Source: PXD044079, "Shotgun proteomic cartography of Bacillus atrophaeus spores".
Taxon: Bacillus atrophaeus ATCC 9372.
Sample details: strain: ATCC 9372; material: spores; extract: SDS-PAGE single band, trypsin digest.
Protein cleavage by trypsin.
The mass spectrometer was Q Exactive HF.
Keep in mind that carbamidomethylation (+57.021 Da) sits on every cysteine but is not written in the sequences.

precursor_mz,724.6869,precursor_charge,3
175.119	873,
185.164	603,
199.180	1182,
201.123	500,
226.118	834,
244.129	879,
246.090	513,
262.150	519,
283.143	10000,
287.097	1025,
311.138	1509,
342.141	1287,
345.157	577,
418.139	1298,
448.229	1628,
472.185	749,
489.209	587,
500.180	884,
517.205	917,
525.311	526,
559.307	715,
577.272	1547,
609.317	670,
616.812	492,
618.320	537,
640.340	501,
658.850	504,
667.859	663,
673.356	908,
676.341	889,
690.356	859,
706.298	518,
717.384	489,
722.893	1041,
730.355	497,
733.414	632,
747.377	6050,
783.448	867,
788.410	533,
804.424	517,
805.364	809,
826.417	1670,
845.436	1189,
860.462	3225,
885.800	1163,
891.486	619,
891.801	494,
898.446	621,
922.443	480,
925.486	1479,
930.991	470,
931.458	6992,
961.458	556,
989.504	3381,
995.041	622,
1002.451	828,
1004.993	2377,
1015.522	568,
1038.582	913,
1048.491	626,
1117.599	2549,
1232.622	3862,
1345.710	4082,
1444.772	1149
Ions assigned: y1 (175.119), y2 (262.150), y3 (448.229), y4 (577.272), y5 (690.356), y6 (747.377), y7 (860.462), y8 (989.504), y9 (1117.599), y9^2 (559.307), y10 (1232.622), y10^2 (616.812), y11 (1345.710), y11^2 (673.356), y12 (1444.772), y12^2 (722.893), y13^2 (788.410), y14^2 (845.436), y16^2 (931.458), y17^2 (1004.993), b2 (311.138), y6-NH3 (730.355), a2 (283.143), internal DK (244.129), internal NM (246.090), internal GDN (287.097), internal NMV (345.157), internal GDNM (418.139)
Likeliest peptide: YFGDNMVIDKEIGLEWSR (99%)
Chemical formula: C98H146N24O30S
Intensity explained: 69%
Bonds covered: 16 of 17
From protein: Oligopeptidase F (BATR1942_03410, A0ABM5LV82)
Species: Bacillus atrophaeus
Observed mass: 2171.039 Da
Order not fixed by the main ion series: G3-D4